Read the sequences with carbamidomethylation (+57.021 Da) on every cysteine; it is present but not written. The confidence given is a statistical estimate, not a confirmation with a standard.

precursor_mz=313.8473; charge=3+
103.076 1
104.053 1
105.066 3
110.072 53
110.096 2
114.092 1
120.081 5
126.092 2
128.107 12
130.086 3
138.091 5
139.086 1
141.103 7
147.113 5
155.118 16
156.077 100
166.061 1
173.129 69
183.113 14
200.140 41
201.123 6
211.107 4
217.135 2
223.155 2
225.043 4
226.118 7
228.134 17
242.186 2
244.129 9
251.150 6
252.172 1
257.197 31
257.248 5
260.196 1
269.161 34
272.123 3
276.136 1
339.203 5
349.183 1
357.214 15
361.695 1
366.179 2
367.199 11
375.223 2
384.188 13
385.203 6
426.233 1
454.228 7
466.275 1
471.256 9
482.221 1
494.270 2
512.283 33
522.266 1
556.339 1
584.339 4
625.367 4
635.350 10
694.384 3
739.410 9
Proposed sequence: SINIKDIH (confident, 98%)
Modified residues: none
Precursor mass error: +1.6 ppm
Matched intensity: 71%
Backbone bonds with an ion: 6 of 7
From protein: 5'-nucleotidase, C-terminal domain protein (Modular protein) (FUT82_02800, A0A0B7GW18)
Observed mass: 938.520 Da
Order not fixed by the main ion series: S1-I2
Matched peaks: [(156.08, "y1"), (269.16, "y2"), (384.19, "y3"), (512.28, "y4"), (625.37, "y5"), (739.41, "y6"), (201.12, "b2"), (251.15, "y2-H2O"), (366.18, "y3-H2O"), (494.27, "y4-H2O"), (361.70, "y6-NH3++"), (183.11, "b2-H2O"), (173.13, "a2"), (200.14, "internal IN-CO"), (228.13, "internal IN"), (242.19, "internal IK"), (244.13, "internal KD"), (357.21, "internal IKD"), (471.26, "internal NIKD"), (110.07, "immonium H")]

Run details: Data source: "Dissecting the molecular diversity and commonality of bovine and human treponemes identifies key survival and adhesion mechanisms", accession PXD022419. Conditions of this sample: material: cell pellet. Cleaved with trypsin. Mass spectrometer used: Q Exactive.